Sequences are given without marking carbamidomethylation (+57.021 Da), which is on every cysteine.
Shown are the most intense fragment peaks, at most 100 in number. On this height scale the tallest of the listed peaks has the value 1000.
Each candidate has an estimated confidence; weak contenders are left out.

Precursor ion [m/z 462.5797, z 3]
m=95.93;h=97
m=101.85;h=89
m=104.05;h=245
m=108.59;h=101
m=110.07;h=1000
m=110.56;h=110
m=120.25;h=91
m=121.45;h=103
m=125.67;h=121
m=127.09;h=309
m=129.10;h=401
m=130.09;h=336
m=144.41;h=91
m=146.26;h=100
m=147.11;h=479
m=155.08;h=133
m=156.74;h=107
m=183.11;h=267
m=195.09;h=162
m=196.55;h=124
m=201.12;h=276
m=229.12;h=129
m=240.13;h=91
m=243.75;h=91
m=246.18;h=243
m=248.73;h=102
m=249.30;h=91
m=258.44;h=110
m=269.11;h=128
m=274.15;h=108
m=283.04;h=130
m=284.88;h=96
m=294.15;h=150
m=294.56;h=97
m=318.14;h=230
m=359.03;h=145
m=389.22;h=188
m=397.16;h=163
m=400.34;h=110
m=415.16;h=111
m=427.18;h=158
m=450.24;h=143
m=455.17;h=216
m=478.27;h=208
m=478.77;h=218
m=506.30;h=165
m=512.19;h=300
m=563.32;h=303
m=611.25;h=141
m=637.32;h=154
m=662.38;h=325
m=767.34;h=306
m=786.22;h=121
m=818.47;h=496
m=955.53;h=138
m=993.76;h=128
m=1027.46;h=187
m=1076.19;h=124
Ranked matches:
1) LDAMHGVVGPYVK [0.99]
Matched intensity: 52%
Backbone bonds with an ion: 8 of 12
Order not fixed by the main ion series: L1-D2, A3-M4, G6-V7, P10-Y11
Fragment ions: 147.11 [y1]; 246.18 [y2]; 506.30 [y4]; 563.32 [y5]; 662.38 [y6]; 818.47 [y8]; 955.53 [y9]; 478.27 [y9++]; 229.12 [b2]; 129.10 [y1-H2O]; 130.09 [y1-NH3]; 201.12 [a2]; 294.15 [int HGV]; 318.14 [int GPY]; 397.16 [int AMHG]; 455.17 [int DAMH]; 104.05 [immonium M]; 110.07 [immonium H]; 478.77 [y9++ 13C]

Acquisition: Sample organism: Sparus aurata. The proteins had been digested by trypsin. The instrument was Q Exactive.